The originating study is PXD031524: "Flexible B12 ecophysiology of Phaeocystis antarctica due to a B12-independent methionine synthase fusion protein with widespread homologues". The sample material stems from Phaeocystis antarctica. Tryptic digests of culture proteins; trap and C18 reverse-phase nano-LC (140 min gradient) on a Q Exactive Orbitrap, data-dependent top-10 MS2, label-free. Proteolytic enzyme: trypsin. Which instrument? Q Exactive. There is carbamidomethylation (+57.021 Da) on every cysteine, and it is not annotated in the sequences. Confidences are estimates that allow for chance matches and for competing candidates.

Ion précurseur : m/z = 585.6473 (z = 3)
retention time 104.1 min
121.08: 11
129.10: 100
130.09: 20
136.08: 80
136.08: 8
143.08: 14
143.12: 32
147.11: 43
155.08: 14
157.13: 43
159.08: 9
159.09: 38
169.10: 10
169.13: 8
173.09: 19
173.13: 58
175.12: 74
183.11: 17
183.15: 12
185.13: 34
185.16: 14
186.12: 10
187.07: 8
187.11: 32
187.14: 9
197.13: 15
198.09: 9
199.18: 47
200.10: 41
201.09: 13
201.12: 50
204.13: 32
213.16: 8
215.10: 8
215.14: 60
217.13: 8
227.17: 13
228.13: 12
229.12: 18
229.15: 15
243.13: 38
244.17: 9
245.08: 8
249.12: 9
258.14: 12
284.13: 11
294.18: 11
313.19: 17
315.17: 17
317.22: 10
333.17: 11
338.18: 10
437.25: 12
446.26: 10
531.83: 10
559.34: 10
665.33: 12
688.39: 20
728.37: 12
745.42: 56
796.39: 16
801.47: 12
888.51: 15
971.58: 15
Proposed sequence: VTHVSTGGGASLELLEGK - 0.99
Mods: none
Formula: C75H127N21O27
Matched intensity: 34%
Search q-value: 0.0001
From protein: Phosphoglycerate kinase (PANT1444_LOCUS7628, A0A7S0HER1)
Organism: Phaeocystis antarctica
Labelled peaks: 147.11: y1, 204.13: y2, 333.17: y3, 446.26: y4, 559.34: y5, 688.39: y6, 801.47: y7, 888.51: y8, 201.12: b2, 338.18: b3, 437.25: b4, 796.39: b9, 129.10: y1-H2O, 130.09: y1-NH3, 186.12: y2-H2O, 187.11: y2-NH3, 315.17: y3-H2O, 183.11: b2-H2O, 173.13: a2